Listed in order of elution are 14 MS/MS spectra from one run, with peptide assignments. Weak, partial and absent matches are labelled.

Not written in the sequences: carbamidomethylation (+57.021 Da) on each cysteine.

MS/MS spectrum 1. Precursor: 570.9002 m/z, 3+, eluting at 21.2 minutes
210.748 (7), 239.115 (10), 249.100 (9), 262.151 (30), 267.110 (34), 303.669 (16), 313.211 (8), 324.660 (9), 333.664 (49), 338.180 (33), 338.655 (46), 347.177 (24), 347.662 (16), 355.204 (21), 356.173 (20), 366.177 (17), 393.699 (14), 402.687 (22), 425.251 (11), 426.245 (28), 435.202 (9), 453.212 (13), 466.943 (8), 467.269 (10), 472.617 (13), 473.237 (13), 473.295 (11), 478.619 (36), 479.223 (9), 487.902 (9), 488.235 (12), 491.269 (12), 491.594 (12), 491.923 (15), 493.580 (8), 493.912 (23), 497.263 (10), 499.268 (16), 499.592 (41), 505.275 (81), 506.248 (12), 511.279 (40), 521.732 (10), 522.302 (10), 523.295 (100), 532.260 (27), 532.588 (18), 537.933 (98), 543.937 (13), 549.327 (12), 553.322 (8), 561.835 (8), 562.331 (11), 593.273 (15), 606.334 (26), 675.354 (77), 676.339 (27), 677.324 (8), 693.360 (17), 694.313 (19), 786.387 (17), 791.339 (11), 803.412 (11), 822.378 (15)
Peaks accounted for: 523.295 is y5 | 267.110 is b2 | 338.180 is a3 | 262.151 is y5++ | 426.245 is y4 | 606.334 is y6-H3PO4 | 355.204 is y3 | 694.313 is b7-H3PO4 | 366.177 is b3 | 693.360 is y7-H3PO4 | 347.662 is b7-H3PO4++ | 303.669 is y6-H3PO4++ | 822.378 is b8-H3PO4 | 593.273 is b6-H3PO4 | 453.212 is b4 | 791.339 is y7 | 239.115 is a2 | 435.202 is b4-H2O | 249.100 is b2-H2O
Proposed peptide: HEVSAS[Phospho]TQST[Phospho]PASSR[Label:13C(6)]
Estimated probability: 70%
Other contenders: HEVSAST[Phospho]QST[Phospho]PASSR[Label:13C(6)] (confidence 20%)

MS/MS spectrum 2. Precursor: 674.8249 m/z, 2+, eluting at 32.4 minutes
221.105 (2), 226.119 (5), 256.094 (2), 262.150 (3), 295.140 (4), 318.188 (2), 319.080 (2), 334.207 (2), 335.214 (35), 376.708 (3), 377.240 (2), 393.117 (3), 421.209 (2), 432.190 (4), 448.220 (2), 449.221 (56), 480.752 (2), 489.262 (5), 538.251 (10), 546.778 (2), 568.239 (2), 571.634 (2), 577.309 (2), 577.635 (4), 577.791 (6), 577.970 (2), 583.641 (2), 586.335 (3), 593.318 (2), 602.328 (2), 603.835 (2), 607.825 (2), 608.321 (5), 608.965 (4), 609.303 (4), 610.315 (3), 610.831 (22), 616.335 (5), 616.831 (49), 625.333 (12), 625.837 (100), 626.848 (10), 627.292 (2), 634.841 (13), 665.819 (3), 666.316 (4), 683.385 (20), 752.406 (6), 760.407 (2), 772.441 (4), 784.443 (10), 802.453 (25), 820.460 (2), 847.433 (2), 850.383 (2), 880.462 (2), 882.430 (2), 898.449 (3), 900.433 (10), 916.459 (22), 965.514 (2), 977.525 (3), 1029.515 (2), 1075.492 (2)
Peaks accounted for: 625.837 is precursor-H3PO4++ | 449.221 is b4 | 335.214 is y3 | 802.453 is y8-H3PO4 | 916.459 is b9-H3PO4 | 900.433 is y8 | 666.316 is precursor-NH3++ | 432.190 is b4-NH3 | 665.819 is precursor-H2O++ | 760.407 is b7 | 318.188 is y3-NH3 | 847.433 is b8
Proposed peptide: R[Label:13C(6)]GNDPLTSS[Phospho]PGR[Label:13C(6)]
Estimated probability: 50%

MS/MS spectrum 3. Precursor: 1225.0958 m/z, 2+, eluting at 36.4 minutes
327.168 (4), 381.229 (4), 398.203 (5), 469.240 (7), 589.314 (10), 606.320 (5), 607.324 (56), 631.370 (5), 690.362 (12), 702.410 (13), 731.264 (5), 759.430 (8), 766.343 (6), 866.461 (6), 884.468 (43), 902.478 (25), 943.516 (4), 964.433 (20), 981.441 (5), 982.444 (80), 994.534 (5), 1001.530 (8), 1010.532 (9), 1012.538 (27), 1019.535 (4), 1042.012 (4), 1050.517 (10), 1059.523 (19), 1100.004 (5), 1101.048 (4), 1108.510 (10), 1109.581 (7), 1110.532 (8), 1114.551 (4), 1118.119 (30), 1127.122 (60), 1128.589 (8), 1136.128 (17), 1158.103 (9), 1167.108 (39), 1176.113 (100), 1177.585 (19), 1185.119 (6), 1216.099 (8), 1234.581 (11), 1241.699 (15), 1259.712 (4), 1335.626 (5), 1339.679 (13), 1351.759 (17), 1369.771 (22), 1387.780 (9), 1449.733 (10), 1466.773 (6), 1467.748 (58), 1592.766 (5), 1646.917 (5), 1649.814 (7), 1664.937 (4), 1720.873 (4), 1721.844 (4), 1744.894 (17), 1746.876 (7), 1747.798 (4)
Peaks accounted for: 1176.113 is precursor-H3PO4++ | 982.444 is y8 | 1467.748 is b14 | 607.324 is y5 | 884.468 is y8-H3PO4 | 1012.538 is b11-H3PO4 | 1369.771 is b14-H3PO4 | 964.433 is y8-H2O | 1059.523 is y20-H3PO4++ | 1744.894 is b17-H3PO4 | 1241.699 is y11-H3PO4 | 1339.679 is y11 | 702.410 is b7 | 690.362 is y6-H3PO4 | 1449.733 is b14-H2O | 1108.510 is y20++ | 1050.517 is b20-H3PO4++ | 589.314 is y5-H2O | 759.430 is b8 | 1216.099 is precursor-H2O++ | 1109.581 is b12-H3PO4 | 1649.814 is y15-H3PO4 | 469.240 is PTQAA internal | 631.370 is b6 | 398.203 is PTQA internal | 731.264 is PPT[Phospho]PEE internal | 1335.626 is b13 | 1100.004 is y20-NH3++ | 327.168 is PTQ internal | 943.516 is b10 | 1101.048 is b21-H3PO4++ | 381.229 is y3
Proposed peptide: TK[Label:2H(4)]PTQAAGPSS[Phospho]PQK[Label:2H(4)]PPT[Phospho]PEETK[Label:2H(4)]
Estimated probability: 98%

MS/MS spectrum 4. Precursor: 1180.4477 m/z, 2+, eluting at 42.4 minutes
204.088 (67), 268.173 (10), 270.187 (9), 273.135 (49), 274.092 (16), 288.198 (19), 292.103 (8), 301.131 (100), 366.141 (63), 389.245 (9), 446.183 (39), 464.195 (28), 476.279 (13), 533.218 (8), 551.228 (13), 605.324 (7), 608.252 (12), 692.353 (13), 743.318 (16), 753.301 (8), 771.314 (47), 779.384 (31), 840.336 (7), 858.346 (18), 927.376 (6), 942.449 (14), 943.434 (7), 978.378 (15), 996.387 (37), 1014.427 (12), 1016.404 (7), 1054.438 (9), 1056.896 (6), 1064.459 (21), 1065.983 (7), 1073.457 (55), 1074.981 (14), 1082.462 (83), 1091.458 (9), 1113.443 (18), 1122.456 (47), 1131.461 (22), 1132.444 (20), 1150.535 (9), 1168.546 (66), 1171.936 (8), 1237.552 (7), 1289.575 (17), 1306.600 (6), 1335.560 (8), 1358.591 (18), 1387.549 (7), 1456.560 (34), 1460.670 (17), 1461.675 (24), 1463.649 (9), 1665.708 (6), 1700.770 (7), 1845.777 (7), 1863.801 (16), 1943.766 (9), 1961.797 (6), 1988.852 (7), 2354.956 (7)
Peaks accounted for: 301.131 is b2 | 1168.546 is y10 | 273.135 is a2 | 771.314 is b6 | 446.183 is b3-H2O | 779.384 is y7 | 464.195 is b3 | 1131.461 is precursor-H3PO4++ | 288.198 is y2 | 858.346 is b7 | 743.318 is a6 | 942.449 is y8 | 551.228 is b4 | 692.353 is y6 | 476.279 is y4 | 608.252 is b5 | 389.245 is y3 | 1150.535 is y10-H2O | 270.187 is y2-H2O | 1171.936 is precursor-NH3++ | 753.301 is b6-H2O | 1335.560 is y11 | 533.218 is b4-H2O | 840.336 is b7-H2O | 605.324 is y5 | 1961.797 is y17-H3PO4 | 927.376 is b8-H3PO4
Proposed peptide: HYYSGYSS[Phospho]S[Phospho]PEYSSESTHK[Label:2H(4)]
Estimated probability: 98%

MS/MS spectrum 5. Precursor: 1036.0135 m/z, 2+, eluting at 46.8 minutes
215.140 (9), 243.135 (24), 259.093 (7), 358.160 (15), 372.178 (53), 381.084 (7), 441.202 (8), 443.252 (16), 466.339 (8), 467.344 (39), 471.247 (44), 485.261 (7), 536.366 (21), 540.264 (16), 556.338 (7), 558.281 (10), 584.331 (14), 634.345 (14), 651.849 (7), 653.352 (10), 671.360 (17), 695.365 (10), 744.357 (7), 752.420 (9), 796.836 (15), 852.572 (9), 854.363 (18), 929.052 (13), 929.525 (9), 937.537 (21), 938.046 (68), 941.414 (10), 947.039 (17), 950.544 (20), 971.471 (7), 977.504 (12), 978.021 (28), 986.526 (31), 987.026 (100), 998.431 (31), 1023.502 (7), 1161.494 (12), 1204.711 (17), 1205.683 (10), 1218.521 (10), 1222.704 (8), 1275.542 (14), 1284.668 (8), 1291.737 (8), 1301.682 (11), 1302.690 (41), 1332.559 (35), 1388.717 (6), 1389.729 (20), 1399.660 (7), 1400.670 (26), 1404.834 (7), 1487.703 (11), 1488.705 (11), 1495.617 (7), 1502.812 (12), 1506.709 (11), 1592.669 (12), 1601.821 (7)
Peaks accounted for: 987.026 is precursor-H3PO4++ | 372.178 is b3 | 471.247 is b4 | 1302.690 is y12-H3PO4 | 467.344 is y4 | 1400.670 is y12 | 243.135 is b2 | 536.366 is y5-H3PO4 | 950.544 is y8 | 1389.729 is y13-H3PO4 | 671.360 is b6 | 443.252 is a4 | 358.160 is EEV internal | 634.345 is y5 | 584.331 is b5 | 1502.812 is y14-H3PO4 | 1488.705 is y13 M+1 | 1487.703 is y13 | 1506.709 is b14-H3PO4 | 1218.521 is b11 | 653.352 is b6-H2O | 695.365 is y13-H3PO4++ | 215.140 is a2 | 852.572 is y8-H3PO4 | 259.093 is EE internal | 556.338 is a5 | 1023.502 is b10-H3PO4 | 744.357 is y13++ | 651.849 is y12-H3PO4++
Proposed peptide: IEEVLSPEGS[Phospho]PSK[Label:2H(4)]S[Phospho]PSK[Label:2H(4)]K[Label:2H(4)]
Estimated probability: 98%

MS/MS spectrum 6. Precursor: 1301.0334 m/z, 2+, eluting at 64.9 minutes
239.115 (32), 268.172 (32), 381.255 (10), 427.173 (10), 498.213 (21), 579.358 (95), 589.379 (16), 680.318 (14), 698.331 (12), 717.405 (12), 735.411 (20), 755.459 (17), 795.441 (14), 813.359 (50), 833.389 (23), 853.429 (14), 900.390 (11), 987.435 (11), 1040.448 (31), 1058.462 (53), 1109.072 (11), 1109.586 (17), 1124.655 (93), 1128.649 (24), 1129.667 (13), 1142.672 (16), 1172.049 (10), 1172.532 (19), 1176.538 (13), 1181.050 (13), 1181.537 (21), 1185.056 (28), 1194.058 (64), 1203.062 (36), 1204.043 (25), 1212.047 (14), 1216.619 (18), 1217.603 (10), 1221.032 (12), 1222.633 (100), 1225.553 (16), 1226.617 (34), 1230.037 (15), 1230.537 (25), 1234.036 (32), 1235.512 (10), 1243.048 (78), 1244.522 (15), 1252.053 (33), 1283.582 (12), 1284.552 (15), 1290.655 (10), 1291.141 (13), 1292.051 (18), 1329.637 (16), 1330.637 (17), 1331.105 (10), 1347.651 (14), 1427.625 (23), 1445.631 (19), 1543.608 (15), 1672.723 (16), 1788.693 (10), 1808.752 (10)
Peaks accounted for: 579.358 is y5 | 1058.462 is b11 | 813.359 is b8 | 1252.053 is precursor-H3PO4++ | 239.115 is b2 | 268.172 is y2 | 1040.448 is b11-H2O | 833.389 is y7 | 498.213 is b5 | 735.411 is y7-H3PO4 | 1445.631 is y13-H3PO4 | 1284.552 is b13 | 1543.608 is y13 | 680.318 is b7-H2O | 698.331 is b7 | 900.390 is b9 | 427.173 is b4 | 381.255 is y3
Proposed peptide: HTGMASIDSSAPETTS[Phospho]DSS[Phospho]PTLSR[Label:13C(6)]
Estimated probability: 35%
Other contenders: HTGMASIDSSAPETT[Phospho]SDSS[Phospho]PTLSR[Label:13C(6)] (confidence 30%); HTGMASIDSSAPET[Phospho]TSDSS[Phospho]PTLSR[Label:13C(6)] (confidence 20%)

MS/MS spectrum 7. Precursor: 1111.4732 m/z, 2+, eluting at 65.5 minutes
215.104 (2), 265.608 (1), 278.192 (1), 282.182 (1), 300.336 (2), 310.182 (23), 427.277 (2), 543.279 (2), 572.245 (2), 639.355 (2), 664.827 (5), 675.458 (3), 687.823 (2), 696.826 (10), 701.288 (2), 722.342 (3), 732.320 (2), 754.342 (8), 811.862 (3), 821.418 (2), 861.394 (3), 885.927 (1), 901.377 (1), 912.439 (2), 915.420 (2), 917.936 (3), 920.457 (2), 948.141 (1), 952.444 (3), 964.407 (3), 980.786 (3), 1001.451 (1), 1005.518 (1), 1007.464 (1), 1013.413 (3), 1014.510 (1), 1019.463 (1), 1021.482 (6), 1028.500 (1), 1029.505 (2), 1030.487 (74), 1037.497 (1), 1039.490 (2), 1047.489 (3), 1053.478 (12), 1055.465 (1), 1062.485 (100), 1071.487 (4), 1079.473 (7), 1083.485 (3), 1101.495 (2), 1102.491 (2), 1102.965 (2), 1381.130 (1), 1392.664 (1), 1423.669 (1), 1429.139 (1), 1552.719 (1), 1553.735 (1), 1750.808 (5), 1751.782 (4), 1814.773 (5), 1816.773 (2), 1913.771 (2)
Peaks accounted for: 1062.485 is precursor-H3PO4++ | 310.182 is y2 | 696.826 is y11++ | 754.342 is y12++ | 1079.473 is precursor-CH4SO++ | 1814.773 is b16-H3PO4 | 664.827 is y11-CH4SO++ | 861.394 is y14++ | 917.936 is y15++ | 952.444 is y16-H3PO4++ | 722.342 is y12-CH4SO++ | 811.862 is y13++ | 1083.485 is y9-H2O | 1102.491 is precursor-H2O++ | 1102.965 is precursor-NH3++ | 701.288 is y5 | 687.823 is y11-H2O++ | 732.320 is b7-H3PO4 | 572.245 is y4 | 215.104 is VD internal | 1101.495 is y9 | 1423.669 is b13-H3PO4 | 1553.735 is b14-H3PO4 M+1 | 1392.664 is y11 | 1037.497 is y9-CH4SO | 1001.451 is y16++ | 1552.719 is b14-H3PO4 | 901.377 is y7
Proposed peptide: YGS[Phospho]IVDDER[Label:13C(6)]LSAEEM[Oxidation]DER[Label:13C(6)]
Estimated probability: 99%

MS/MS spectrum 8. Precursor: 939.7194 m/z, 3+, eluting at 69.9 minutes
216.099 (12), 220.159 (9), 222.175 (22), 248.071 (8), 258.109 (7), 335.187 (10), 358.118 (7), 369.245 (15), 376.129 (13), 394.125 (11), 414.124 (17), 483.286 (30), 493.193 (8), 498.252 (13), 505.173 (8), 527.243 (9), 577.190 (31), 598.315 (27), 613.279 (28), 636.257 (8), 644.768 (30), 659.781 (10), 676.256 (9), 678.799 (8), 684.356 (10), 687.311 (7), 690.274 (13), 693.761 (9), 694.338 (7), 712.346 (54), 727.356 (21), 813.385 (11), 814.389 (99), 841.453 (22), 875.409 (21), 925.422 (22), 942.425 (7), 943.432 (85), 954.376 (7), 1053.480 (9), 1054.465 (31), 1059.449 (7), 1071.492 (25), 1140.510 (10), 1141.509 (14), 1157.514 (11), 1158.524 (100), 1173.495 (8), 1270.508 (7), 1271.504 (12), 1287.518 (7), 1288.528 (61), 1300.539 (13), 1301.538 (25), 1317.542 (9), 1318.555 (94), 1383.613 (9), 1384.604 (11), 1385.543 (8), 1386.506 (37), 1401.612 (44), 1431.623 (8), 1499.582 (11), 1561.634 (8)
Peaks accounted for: 1158.524 is y10 | 814.389 is y7 | 1318.555 is y11 | 943.432 is y8 | 1288.528 is b11-H3PO4 | 712.346 is b6 | 1401.612 is b12-H3PO4 | 1386.506 is b11 | 1054.465 is y9-NH3 | 483.286 is y4 | 644.768 is b11-H3PO4++ | 613.279 is b5 | 598.315 is y5 | 1071.492 is y9 | 1301.538 is y11-NH3 | 925.422 is y8-H2O | 222.175 is y2 | 727.356 is y6 | 875.409 is b7 | 369.245 is y3 | 1141.509 is y10-H2O M+1 | 1300.539 is y11-H2O | 498.252 is b4 | 376.129 is CSQ internal | 216.099 is SQ internal | 394.125 is DYD internal | 1499.582 is b12 | 335.187 is b3 | 1140.510 is y10-H2O | 659.781 is y11++ | 684.356 is a6 | 1053.480 is y9-H2O | 220.159 is b2 | 693.761 is b11++ | 527.243 is y9-H2O++ | 1561.634 is b13-H3PO4 | 248.071 is CS internal | 493.193 is DYDV internal | 1173.495 is b10-H3PO4 | 505.173 is CSQE internal | 694.338 is b6-H2O | 1059.449 is b9-H3PO4 | 258.109 is QE internal | 358.118 is CSQ-H2O internal
Proposed peptide: SK[Label:2H(4)]DYDVYS[Phospho]DNDICSQESEDNFAK[Label:2H(4)]
Estimated probability: 99%

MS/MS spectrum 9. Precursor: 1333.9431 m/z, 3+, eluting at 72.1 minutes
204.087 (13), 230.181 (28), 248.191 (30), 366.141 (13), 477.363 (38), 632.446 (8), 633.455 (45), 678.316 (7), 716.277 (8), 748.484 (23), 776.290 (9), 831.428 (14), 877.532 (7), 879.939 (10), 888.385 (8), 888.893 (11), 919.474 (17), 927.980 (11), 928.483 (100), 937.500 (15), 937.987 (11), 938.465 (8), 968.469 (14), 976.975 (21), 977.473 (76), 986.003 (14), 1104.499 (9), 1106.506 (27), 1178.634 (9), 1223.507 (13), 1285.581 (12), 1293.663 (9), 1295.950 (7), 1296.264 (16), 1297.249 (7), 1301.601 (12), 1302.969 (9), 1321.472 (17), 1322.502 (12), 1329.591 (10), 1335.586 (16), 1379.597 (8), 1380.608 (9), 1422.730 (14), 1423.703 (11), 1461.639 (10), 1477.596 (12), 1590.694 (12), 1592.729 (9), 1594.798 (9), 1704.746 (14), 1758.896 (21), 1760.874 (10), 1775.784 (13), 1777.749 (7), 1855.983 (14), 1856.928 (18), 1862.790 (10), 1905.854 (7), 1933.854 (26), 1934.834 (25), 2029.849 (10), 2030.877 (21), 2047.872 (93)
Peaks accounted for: 2047.872 is b18 | 633.455 is y6 | 477.363 is y4 | 248.191 is y2 | 230.181 is y2-H2O | 1106.506 is b9 | 1933.854 is b17 | 976.975 is y18++ | 2030.877 is b18-NH3 | 968.469 is y18-NH3++ | 1704.746 is b14 | 1775.784 is b15 | 1590.694 is b13 | 927.980 is y18-H3PO4++ | 888.893 is b15++ M+1 | 1461.639 is b12 | 879.939 is y16++ | 1862.790 is b16 | 2029.849 is b18-H2O | 1104.499 is y21-NH3++ | 888.385 is b15++ | 716.277 is b6 | 678.316 is y12-NH3++ | 1905.854 is a17
Proposed peptide: DLDENEVER[Label:13C(6)]PEEENASANPPSGIEDET[Phospho]AENGVPK[Label:2H(4)]PK[Label:2H(4)]
Estimated probability: 50%
Other contenders: DLDENEVER[Label:13C(6)]PEEENASANPPS[Phospho]GIEDETAENGVPK[Label:2H(4)]PK[Label:2H(4)] (confidence 40%)

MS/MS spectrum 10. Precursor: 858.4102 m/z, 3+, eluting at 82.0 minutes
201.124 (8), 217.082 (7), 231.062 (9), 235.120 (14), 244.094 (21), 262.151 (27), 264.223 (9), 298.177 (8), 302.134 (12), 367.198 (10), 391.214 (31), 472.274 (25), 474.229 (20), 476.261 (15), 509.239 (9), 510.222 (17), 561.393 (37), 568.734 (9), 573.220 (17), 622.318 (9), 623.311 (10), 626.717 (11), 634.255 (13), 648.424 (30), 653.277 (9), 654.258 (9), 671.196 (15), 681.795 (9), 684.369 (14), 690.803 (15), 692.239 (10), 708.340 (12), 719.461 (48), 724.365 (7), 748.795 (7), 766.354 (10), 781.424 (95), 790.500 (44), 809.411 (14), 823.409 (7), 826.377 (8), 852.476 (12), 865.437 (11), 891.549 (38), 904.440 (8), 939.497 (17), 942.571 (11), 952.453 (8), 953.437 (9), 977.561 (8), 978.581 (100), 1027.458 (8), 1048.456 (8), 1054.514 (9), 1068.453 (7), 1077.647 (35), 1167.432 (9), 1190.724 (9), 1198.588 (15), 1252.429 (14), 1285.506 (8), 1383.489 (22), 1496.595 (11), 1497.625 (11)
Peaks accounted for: 978.581 is y10 | 719.461 is y7 | 790.500 is y8 | 891.549 is y9 | 561.393 is y5 | 1077.647 is y11 | 648.424 is y6 | 1383.489 is b13 | 244.094 is b3-H3PO4 | 1496.595 is b14 | 692.239 is b13++ | 264.223 is y2 | 653.277 is PEHSAM internal | 1190.724 is y12 | 201.124 is SL internal | 1285.506 is b13-H3PO4 | 298.177 is PSL internal | 748.795 is b14++
Proposed peptide: S[Phospho]SSSSSQPEHSAMLVSTAASPSLIK[Label:2H(4)]
Estimated probability: 20%
Other contenders: SSSSSS[Phospho]QPEHSAMLVSTAASPSLIK[Label:2H(4)] (confidence 15%); SSSSSSQPEHS[Phospho]AMLVSTAASPSLIK[Label:2H(4)] (confidence 15%); SS[Phospho]SSSSQPEHSAMLVSTAASPSLIK[Label:2H(4)] (confidence 10%)

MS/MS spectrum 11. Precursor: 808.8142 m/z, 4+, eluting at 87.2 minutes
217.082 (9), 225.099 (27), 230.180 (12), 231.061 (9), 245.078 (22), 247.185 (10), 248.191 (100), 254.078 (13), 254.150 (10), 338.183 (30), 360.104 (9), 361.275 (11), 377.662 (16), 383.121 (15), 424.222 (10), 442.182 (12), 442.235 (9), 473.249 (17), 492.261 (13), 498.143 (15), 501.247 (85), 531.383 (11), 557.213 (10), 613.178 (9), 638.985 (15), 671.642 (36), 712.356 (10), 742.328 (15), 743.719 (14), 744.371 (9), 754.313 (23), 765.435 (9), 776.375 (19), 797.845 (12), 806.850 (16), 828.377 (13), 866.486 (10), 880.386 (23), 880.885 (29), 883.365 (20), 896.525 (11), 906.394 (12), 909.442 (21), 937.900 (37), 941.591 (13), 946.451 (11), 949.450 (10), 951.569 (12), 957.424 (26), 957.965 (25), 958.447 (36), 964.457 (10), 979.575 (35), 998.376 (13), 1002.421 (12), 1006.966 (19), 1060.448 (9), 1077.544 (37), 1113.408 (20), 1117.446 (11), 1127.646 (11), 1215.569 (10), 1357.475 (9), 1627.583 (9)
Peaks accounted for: 248.191 is y2 | 501.247 is b4 | 937.900 is y15++ | 338.183 is b3 | 880.885 is y14++ M+1 | 225.099 is b2 | 880.386 is y14++ | 473.249 is a4 | 806.850 is y13++ | 742.328 is y12++ | 230.180 is y2-H2O | 797.845 is y13-H2O++ | 1002.421 is y16++ | 531.383 is y5 | 361.275 is y3 | 1117.446 is y18++ | 360.104 is DED internal
Proposed peptide: HSIYSS[Phospho]DEDDEDFEM[Oxidation]CDHDYDGLLPK[Label:2H(4)]
Estimated probability: 50%
Other contenders: HSIYS[Phospho]SDEDDEDFEM[Oxidation]CDHDYDGLLPK[Label:2H(4)] (confidence 40%)

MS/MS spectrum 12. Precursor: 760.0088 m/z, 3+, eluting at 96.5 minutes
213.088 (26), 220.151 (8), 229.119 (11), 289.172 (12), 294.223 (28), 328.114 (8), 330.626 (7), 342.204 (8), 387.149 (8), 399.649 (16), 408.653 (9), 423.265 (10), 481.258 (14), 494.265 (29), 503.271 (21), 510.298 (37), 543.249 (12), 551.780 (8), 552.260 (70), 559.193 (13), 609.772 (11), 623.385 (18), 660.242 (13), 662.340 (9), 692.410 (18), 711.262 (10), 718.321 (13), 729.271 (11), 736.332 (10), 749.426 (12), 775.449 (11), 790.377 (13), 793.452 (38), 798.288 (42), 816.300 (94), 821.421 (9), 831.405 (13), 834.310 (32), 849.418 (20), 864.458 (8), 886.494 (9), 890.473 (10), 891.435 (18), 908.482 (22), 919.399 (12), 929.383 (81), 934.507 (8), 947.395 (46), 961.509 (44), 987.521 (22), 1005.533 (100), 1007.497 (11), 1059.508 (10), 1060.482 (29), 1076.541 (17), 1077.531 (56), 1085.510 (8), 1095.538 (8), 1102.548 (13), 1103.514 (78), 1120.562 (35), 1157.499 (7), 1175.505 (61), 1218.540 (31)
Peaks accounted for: 1005.533 is y9-H3PO4 | 816.300 is b8-H2O | 929.383 is b9-H2O | 1103.514 is y9 | 552.260 is y9++ | 1175.505 is b11 | 1077.531 is b11-H3PO4 | 947.395 is b9 | 793.452 is y7-H3PO4 | 510.298 is y4 | 1120.562 is y10-H3PO4 | 834.310 is b8 | 1218.540 is y10 | 1060.482 is b10 | 294.223 is y2 | 213.088 is DP internal | 908.482 is y8-H3PO4 | 503.271 is y9-H3PO4++ | 849.418 is b9-H3PO4 | 692.410 is y6-H3PO4 | 623.385 is y5 | 891.435 is y7 | 559.193 is b5 | 790.377 is y6 | 660.242 is b6 | 289.172 is b3-H3PO4 | 543.249 is y9-H2O++ | 919.399 is a9 | 729.271 is b7-H2O | 609.772 is y10++ | 229.119 is ID internal | 736.332 is b8-H3PO4 | 423.265 is y3 | 408.653 is b8-H2O++ | 328.114 is DPD internal | 387.149 is b3 | 220.151 is b2 | 342.204 is LID internal | 1085.510 is y9-H2O | 330.626 is b6++ | 1157.499 is b11-H2O
Proposed peptide: R[Label:13C(6)]GS[Phospho]GDTSSLIDPDTS[Phospho]LSELR[Label:13C(6)]
Estimated probability: 95%

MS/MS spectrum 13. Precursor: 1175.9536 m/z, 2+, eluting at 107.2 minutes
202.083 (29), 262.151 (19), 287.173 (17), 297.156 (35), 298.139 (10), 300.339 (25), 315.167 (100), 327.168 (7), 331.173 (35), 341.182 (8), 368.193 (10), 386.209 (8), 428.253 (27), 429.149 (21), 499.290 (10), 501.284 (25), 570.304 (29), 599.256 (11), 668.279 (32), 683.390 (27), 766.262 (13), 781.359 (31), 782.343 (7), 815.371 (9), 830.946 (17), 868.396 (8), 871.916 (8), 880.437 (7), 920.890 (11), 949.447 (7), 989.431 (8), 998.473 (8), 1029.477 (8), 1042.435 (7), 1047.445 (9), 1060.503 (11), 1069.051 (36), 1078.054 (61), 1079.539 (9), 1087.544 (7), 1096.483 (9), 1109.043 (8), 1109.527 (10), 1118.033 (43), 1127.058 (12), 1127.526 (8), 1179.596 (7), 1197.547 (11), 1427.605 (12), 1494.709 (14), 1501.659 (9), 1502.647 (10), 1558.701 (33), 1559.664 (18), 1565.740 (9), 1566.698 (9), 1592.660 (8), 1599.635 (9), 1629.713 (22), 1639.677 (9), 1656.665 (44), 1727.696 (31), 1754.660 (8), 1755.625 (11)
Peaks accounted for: 315.167 is b3 | 331.173 is y3-H3PO4 | 297.156 is b3-H2O | 668.279 is y6-H3PO4 | 781.359 is y7-H3PO4 | 202.083 is b2 | 428.253 is b4 | 501.284 is y5-H3PO4 | 429.149 is y3 | 262.151 is y2 | 287.173 is a3 | 766.262 is y6 | 599.256 is y5 | 499.290 is b5 | 298.139 is b3-NH3 | 880.437 is y8-H3PO4 | 1042.435 is b11-NH3
Proposed peptide: NSLLAGGDDDTM[Oxidation]S[Phospho]VIS[Phospho]GIS[Phospho]SR
Estimated probability: 85%
Other contenders: NSLLAGGDDDT[Phospho]M[Oxidation]SVIS[Phospho]GIS[Phospho]SR (confidence 5%); NSLLAGGDDDTM[Oxidation]S[Phospho]VIS[Phospho]GISS[Phospho]R (confidence 5%)

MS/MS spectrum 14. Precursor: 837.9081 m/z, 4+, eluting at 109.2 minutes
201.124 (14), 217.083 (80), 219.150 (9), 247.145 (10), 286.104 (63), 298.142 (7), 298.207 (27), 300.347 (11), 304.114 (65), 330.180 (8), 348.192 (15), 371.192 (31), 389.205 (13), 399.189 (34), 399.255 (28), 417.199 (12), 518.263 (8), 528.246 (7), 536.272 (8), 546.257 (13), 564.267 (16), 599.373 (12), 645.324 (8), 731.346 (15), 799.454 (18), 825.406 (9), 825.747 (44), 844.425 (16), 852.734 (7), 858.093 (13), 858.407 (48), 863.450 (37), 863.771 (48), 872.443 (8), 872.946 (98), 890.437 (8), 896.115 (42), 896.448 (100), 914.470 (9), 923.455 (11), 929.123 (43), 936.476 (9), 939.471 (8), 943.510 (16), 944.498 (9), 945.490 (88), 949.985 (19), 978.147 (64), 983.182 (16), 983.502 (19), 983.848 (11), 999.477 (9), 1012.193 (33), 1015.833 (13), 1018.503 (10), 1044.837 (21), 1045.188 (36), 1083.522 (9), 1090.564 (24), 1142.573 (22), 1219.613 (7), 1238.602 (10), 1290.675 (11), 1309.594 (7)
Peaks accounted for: 872.946 is y15++ | 217.083 is b2 | 304.114 is b3 | 978.147 is y25+++ | 286.104 is b3-H2O | 858.407 is y22+++ | 929.123 is y24+++ | 399.189 is b4-H2O | 399.255 is y3 | 298.207 is y2 | 1142.573 is y10 | 949.985 is y17-H3PO4++ | 799.454 is y7 | 564.267 is b5 | 348.192 is SLF internal | 201.124 is SL internal | 1015.833 is y26+++ | 389.205 is a4 | 546.257 is b5-H2O | 417.199 is b4 | 599.373 is y5 | 247.145 is FV internal | 914.470 is y8 | 219.150 is FV-CO internal | 645.324 is b6-H2O | 330.180 is SLF-H2O internal | 536.272 is a5
Proposed peptide: TDSLFVLPSR[Label:13C(6)]DDAT[Phospho]PVR[Label:13C(6)]DEPMDAESITFK[Label:2H(4)]
Estimated probability: 90%
Other contenders: TDSLFVLPS[Phospho]R[Label:13C(6)]DDATPVR[Label:13C(6)]DEPMDAESITFK[Label:2H(4)] (confidence 5%)

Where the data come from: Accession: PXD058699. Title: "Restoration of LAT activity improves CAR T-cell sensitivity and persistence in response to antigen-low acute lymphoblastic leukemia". This one is from Homo sapiens. Sample details: strain: Jurkat (CD22BBz CAR clone) co-incubated with NALM6; material: cells; time: 15 min co-incubation; extract: phosphopeptides (TiO2 and Fe-NTA enrichment); fraction: high pH fraction 11. Proteins were subjected to digestion with trypsin. Measured on Q Exactive HF-X (HCD).